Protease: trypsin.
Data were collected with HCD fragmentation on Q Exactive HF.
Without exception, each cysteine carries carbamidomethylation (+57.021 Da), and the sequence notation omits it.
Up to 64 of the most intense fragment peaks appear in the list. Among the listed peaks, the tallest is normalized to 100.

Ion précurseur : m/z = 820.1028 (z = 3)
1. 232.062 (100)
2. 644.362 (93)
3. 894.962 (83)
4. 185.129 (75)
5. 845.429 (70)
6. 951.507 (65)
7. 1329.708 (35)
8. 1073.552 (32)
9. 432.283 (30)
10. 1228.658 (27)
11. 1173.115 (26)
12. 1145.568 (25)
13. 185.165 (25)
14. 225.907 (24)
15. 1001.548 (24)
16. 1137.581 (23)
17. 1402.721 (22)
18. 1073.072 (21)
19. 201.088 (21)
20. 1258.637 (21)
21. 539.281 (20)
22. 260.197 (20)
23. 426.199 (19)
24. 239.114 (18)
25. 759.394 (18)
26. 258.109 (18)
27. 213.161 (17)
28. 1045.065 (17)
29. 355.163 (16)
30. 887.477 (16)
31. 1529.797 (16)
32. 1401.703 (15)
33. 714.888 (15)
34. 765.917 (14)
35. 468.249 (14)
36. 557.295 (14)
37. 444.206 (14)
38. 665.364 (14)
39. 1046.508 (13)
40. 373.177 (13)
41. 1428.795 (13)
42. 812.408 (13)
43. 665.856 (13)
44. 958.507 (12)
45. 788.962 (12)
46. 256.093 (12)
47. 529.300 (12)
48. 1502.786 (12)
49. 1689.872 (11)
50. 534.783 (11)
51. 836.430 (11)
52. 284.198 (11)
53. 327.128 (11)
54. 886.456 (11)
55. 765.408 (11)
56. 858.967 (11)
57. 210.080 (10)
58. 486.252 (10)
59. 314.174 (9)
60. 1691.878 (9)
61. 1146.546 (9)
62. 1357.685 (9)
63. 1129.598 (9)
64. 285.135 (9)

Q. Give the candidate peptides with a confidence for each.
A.
- IAEGSVIVCTVTGNGLKDPDTAIK - 99%

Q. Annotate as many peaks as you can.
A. 644.362 = y6, 894.962 = y17 2+, 185.129 = b2, 845.429 = y16 2+, 951.507 = y18 2+, 1329.708 = y13, 432.283 = y4, 1228.658 = y12, 1173.115 = y23 2+, 185.165 = internal VI-CO, 1137.581 = y22 2+, 1073.072 = y21 2+, 201.088 = internal AE, 539.281 = b6-H2O, 260.197 = y2, 759.394 = y7, 258.109 = internal AEG, 213.161 = internal VI, 887.477 = y8, 1529.797 = y15, 1401.703 = b14, 714.888 = y14 2+, 765.917 = y15 2+ M+1, 557.295 = b6, 665.364 = y13 2+, 1428.795 = y14, 529.300 = y10 2+, 1689.872 = y16, 836.430 = y16-H2O 2+, 886.456 = y17-NH3 2+, 765.408 = y15 2+, 314.174 = b3, 1129.598 = b11

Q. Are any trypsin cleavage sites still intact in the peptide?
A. 1: after K17.

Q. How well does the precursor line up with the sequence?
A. Expected m/z 820.1001; deviation +3.3 ppm.

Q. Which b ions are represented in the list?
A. b2, b3, b6, b11 and b14.

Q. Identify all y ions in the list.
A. y2, y4, y6, y7, y8, y10, y12, y13, y14, y15, y16, y17, y18, y21, y22 and y23.